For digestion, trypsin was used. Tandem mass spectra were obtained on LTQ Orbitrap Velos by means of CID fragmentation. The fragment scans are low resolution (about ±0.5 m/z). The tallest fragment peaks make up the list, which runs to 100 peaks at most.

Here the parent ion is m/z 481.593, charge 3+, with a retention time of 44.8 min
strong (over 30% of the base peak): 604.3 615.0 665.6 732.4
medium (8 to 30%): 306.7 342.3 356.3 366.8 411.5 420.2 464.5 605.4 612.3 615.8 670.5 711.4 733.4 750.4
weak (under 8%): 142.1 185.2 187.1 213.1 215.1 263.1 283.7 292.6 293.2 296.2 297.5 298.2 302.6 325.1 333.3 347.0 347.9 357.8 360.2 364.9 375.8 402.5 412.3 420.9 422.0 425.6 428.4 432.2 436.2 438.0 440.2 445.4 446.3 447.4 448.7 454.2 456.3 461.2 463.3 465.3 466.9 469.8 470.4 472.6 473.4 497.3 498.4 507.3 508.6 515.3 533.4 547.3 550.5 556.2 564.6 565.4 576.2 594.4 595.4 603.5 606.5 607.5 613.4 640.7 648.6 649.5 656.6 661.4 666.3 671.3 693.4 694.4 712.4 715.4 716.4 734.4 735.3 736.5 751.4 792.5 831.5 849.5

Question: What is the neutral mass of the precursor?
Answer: 1441.757 Da, i.e. (m/z − 1.00728) × 3.

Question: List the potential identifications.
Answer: ITVNSPVQGDVWK - 99%

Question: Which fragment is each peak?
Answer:
* 187.1 = a2
* 215.1 = b2
* 306.7 = b6++
* 333.3 = y2
* 356.3 = b7++
* 366.8 = y6++
* 411.5 = b8-H2O++
* 420.2 = b8++
* 428.4 = b4
* 432.2 = y3
* 515.3 = b5
* 547.3 = y4
* 565.4 = y10++
* 604.3 = y5
* 605.4 = y5 isotope
* 612.3 = b6
* 613.4 = b6 isotope
* 615.0 = y11++
* 665.6 = y12++
* 693.4 = b7-H2O
* 711.4 = b7
* 712.4 = b7 isotope
* 732.4 = y6
* 733.4 = y6 isotope

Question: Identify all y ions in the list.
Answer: y2, y3, y4, y5, y6, y10, y11 and y12.